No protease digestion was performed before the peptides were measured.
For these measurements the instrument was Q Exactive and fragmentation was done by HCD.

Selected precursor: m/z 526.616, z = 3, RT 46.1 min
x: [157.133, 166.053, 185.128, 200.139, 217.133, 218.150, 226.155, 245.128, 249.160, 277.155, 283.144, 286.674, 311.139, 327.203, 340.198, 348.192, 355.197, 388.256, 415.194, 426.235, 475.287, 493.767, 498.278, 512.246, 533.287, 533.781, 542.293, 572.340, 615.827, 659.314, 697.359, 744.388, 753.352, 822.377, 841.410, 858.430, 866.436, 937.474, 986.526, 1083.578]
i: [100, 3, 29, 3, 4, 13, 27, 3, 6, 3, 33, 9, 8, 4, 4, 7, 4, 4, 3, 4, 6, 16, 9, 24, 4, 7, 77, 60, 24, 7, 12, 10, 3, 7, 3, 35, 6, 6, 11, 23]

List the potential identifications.
ALYFPKNGDPSGLAK (0.99)

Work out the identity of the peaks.
157.13 [a2]; 542.29 [y11(2+)]; 572.34 [y6]; 858.43 [y9]; 283.14 [int YF-28]; 185.13 [b2]; 226.16 [int PK]; 512.25 [int PKNGD]; 615.83 [y12(2+)]; 1083.58 [y11]; 493.77 [y10(2+)]; 218.15 [y2]; 697.36 [y13(2+)]; 986.53 [y10]; 744.39 [y8]; 286.67 [y6(2+)]; 311.14 [int YF]; 348.19 [b3]; 533.78 [y11-17(2+)]; 475.29 [y5]; 249.16 [int LY-28]; 533.29 [y11-18(2+)]; 388.26 [y4]; 426.24 [int PSGLA]; 340.20 [int PKN]; 355.20 [int PSGL]; 217.13 [int FP-28]; 277.16 [int LY]; 841.41 [y9-17]; 415.19 [int KNGD]; 200.14 [y2-18]; 245.13 [int FP]

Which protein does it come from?
Phosphatidate phosphatase LPIN1 (LPIN1, Q14693), residues 411 to 425.

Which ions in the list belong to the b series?
b2 and b3.

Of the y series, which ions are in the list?
y2, y4, y5, y6, y8, y9, y10, y11, y12 and y13.

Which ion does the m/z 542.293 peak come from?
Peak at m/z 542.293, assigned y11(2+): the last 11 residues (PKNGDPSGLAK), charge 2+.